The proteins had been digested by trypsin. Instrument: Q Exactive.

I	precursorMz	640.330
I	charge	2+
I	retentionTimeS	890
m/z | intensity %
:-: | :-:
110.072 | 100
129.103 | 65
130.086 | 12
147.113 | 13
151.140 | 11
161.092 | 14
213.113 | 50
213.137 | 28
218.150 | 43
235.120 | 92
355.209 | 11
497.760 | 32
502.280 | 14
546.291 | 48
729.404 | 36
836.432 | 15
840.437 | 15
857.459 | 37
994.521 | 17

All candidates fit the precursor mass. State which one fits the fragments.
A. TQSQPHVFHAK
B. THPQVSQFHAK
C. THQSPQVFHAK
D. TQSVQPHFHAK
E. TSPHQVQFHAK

Candidate E. Matching the b and y ions to the spectrum gives 4 for A, 4 for B, 5 for C, 4 for D and 9 for E.

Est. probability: 0.99
Peak labels: {"imm. H": 110.072, "y(1)-H2O": 129.103, "y(1)-NH3": 130.086, "y(1)": 147.113, "a(2)": 161.092, "y(2)": 218.150, "internal-PH": 235.120, "y(3)": 355.209, "y(8)(2+)": 497.760, "y(4)": 502.280, "y(9)(2+)": 546.291, "y(6)": 729.404, "y(7)-NH3": 840.437, "y(7)": 857.459, "y(8)": 994.521}